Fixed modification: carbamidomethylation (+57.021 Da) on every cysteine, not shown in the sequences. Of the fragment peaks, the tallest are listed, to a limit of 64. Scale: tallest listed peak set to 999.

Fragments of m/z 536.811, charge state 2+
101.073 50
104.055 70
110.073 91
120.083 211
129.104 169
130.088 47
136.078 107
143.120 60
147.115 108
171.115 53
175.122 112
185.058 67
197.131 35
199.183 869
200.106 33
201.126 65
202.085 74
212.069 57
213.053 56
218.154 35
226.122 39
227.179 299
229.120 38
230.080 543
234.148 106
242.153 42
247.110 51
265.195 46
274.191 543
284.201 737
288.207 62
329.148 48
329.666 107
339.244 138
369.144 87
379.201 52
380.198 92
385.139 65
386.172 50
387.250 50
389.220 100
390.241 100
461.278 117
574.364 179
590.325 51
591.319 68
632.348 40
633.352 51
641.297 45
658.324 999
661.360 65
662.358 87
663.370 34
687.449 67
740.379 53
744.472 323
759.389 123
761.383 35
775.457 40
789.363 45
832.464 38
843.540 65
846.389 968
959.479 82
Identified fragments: 230.08 is b2; 744.47 is y8; 574.36 is y6; 129.10 is y1-H2O; 461.28 is y5; 147.12 is y1; 234.15 is y2; 390.24 is y4; 369.14 is b4-NH3; 202.09 is a2; 687.45 is y7; 843.54 is y9; 212.07 is b2-H2O; 213.05 is b2-NH3; 386.17 is b4; 329.15 is b3; 130.09 is y1-NH3; 242.15 is internal IAG
Candidates, best first:
* DNVGIIAGVSK (99%)
Modifications: none
Theoretical neutral mass: 1071.5924 Da
Bonds covered: 8 of 10
Precursor neutral mass: 1071.607 Da
Order not fixed by the main ion series: D1-N2, G8-V9
Probably mixed in: IIGMPGDDVR, 2+, precursor 536.78. Ions: 175.12 is y1; 227.18 is b2; 274.19 is y2; 284.20 is b3; 389.22 is y3; 658.32 is y6; 789.36 is y7; 846.39 is y8; 959.48 is y9

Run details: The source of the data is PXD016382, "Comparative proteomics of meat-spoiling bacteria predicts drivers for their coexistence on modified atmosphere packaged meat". Recorded for this sample: material: bacterial cells; medium: meat simulation medium; time: exponential growth phase. Enzyme used for proteolysis: trypsin. Fragmentation by HCD; spectra measured on Q Exactive HF-X.